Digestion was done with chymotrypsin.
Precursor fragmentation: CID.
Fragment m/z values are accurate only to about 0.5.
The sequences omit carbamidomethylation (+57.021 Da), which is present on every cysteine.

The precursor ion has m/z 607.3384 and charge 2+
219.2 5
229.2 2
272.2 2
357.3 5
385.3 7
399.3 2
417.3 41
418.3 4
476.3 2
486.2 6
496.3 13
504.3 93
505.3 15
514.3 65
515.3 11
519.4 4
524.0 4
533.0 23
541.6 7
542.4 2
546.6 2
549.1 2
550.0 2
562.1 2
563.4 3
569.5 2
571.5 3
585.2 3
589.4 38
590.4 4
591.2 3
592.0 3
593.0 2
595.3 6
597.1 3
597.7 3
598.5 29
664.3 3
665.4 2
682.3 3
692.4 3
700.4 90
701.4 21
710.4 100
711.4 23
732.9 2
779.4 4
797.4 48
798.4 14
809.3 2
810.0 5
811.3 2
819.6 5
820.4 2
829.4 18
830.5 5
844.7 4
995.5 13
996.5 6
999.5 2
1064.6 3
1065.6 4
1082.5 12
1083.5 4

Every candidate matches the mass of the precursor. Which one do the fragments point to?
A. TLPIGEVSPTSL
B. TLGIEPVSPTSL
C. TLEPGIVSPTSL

B - TLGIEPVSPTSL.

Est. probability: 99%
Assigned peaks: 219.2 = y2, 417.3 = y4, 504.3 = y5, 700.4 = y7, 829.4 = y8, 999.5 = y10, 272.2 = b3, 385.3 = b4, 514.3 = b5, 710.4 = b7, 797.4 = b8, 995.5 = b10, 1082.5 = b11, 399.3 = y4-H2O, 496.3 = b5-H2O, 692.4 = b7-H2O, 779.4 = b8-H2O, 1064.6 = b11-H2O, 357.3 = a4, 598.5 = precursor-H2O++, 418.3 = y4 iso1, 505.3 = y5 iso1, 515.3 = b5 iso1, 701.4 = y7 iso1, 711.4 = b7 iso1, 798.4 = b8 iso1, 830.5 = y8 iso1, 996.5 = b10 iso1, 1083.5 = b11 iso1